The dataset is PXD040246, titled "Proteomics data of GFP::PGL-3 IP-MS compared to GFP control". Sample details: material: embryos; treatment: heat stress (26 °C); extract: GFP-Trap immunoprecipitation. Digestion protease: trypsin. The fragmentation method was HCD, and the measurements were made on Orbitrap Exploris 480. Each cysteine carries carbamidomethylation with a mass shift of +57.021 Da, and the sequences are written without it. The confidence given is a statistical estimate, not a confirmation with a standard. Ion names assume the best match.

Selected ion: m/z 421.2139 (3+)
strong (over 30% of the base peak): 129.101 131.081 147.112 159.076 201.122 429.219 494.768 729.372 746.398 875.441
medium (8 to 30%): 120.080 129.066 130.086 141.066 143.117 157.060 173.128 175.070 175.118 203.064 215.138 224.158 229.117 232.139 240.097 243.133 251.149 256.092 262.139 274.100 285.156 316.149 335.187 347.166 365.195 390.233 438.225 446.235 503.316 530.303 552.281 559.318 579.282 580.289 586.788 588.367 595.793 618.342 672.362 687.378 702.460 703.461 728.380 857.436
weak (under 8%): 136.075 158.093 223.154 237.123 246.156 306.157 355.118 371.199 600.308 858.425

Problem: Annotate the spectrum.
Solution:
* 129.101 = y(1)-H2O
* 130.086 = y(1)-NH3
* 131.081 = a(2)
* 141.066 = b(2)-H2O
* 147.112 = y(1)
* 159.076 = b(2)
* 175.070 = int(SD-CO)
* 201.122 = int(DL-CO)
* 203.064 = int(SD)
* 215.138 = int(LE-CO)
* 229.117 = int(DL)
* 243.133 = int(LE)
* 256.092 = b(3)-H2O
* 262.139 = y(2)
* 274.100 = b(3)
* 316.149 = int(SDL)
* 365.195 = y(6)-NH3^2
* 390.233 = y(3)
* 429.219 = y(7)-H2O^2
* 438.225 = y(7)^2
* 494.768 = y(8)^2
* 503.316 = y(4)
* 552.281 = y(9)^2
* 586.788 = y(10)-H2O^2
* 595.793 = y(10)^2
* 618.342 = y(5)
* 729.372 = y(6)-NH3
* 746.398 = y(6)
* 857.436 = y(7)-H2O
* 875.441 = y(7)

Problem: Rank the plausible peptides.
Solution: ASDLEQDLKDK
Certainty: secure

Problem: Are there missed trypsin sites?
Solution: No cut occurred after K9, so the count is 1.

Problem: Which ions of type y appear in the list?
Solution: y1, y2, y3, y4, y5, y6, y7, y8, y9 and y10.